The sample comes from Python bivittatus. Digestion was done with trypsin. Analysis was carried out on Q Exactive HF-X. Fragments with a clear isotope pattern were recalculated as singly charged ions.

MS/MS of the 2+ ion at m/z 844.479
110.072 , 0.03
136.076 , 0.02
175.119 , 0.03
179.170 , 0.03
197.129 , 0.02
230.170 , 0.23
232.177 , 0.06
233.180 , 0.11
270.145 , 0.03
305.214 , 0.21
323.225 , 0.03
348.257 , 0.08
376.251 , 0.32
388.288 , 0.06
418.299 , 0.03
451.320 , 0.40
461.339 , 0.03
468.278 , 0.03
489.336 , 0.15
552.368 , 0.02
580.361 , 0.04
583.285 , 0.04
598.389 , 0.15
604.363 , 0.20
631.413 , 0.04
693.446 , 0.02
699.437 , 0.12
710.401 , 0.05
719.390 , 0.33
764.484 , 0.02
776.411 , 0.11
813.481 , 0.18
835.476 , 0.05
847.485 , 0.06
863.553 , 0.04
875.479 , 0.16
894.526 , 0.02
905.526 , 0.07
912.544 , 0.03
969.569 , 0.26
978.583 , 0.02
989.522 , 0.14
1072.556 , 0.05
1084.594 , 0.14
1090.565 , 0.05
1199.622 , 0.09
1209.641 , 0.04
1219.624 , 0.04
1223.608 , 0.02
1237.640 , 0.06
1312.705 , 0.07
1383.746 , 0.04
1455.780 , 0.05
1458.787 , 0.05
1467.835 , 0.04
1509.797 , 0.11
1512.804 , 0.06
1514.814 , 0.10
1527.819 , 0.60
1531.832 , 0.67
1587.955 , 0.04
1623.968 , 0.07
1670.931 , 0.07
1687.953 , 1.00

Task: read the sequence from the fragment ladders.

Given a precursor m/z of 844.479 and a charge of 2+, the neutral mass equals 1686.943 Da.

y ladder (C-terminus first), start = water + proton (19.018):
y1 451.320: +432.302 = K(+304.21)
y2 598.389: +147.069 = F
y3 699.437: +101.048 = T
y4 813.481: +114.044 = N
y5 912.544: +99.063 = V
y6 969.569: +57.025 = G
y7 1084.594: +115.025 = D
y8 1199.622: +115.028 = D
y9 1312.705: +113.083 = L/I
Beyond the last y ion, up to the whole peptide (MH+): 375.25 = A with the terminal +304.21

b ions, from the N-terminus, starting at a proton (1.007):
b1 376.251: +375.244 = A with the terminal +304.21
b2 489.336: +113.085 = L/I
b3 604.363: +115.027 = D
b4 719.390: +115.027 = D
b5 776.411: +57.021 = G
b6 875.479: +99.068 = V
b7 989.522: +114.043 = N
b8 1090.565: +101.043 = T
b9 1237.640: +147.075 = F
From the last b ion up to MH+ less water: 432.30 = K(+304.21)

The matching peptide is (tmtpro)-AIDDGVNTFK(tmtpro); 1686.944 Da is its calculated mass. The mass differences alone cannot distinguish L from I.

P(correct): 99%
Peak labels: 305.214 intact tag, 348.257 a1, 376.251 b1, 451.320 y1, 461.339 a2, 489.336 b2, 598.389 y2, 604.363 b3, 699.437 y3, 719.390 b4, 776.411 b5, 813.481 y4, 835.476 p-H2O++, 847.485 a6, 875.479 b6, 912.544 y5, 969.569 y6, 989.522 b7, 1072.556 b8-H2O, 1084.594 y7, 1090.565 b8, 1199.622 y8, 1209.641 a9, 1219.624 b9-H2O, 1237.640 b9, 1312.705 y9, 1687.953 p